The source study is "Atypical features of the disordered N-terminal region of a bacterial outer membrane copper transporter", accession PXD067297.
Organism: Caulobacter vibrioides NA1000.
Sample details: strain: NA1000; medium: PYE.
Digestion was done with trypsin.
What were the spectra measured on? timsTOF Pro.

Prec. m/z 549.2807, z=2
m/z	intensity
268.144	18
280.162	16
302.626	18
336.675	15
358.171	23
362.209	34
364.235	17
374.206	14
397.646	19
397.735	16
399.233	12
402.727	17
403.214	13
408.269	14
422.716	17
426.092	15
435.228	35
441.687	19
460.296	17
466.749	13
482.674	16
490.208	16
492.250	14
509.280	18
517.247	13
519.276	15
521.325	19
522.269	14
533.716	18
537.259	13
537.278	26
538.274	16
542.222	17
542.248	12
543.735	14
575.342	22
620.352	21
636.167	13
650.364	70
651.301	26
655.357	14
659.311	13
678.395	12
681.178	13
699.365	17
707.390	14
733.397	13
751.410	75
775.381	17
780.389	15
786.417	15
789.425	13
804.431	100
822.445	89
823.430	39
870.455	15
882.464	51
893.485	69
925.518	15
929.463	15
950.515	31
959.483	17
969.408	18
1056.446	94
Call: TNALHLTAAGE
Confidence in the match: very high, 99%
Other possibilities: none close
Formula: C46H76N14O17; Monoisotopic mass: 1096.5513 Da; Share of listed intensity explained: 40%; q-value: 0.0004; Species: Caulobacter vibrioides; Cleavage: one end was not made by the enzyme; Order not fixed by the main ion series: T1-N2, A3-H5
Fragment matches:
int(LHL) 364.235
b8-H2O++ 402.727
b8-NH3++ 403.214
b10-H2O++ 466.749
a5 509.280
b5-H2O 519.276
b5 537.278
b6 650.364
b7-H2O 733.397
b7 751.410
b8-H2O 804.431
b8 822.445
y9 882.464
b9 893.485
b10 950.515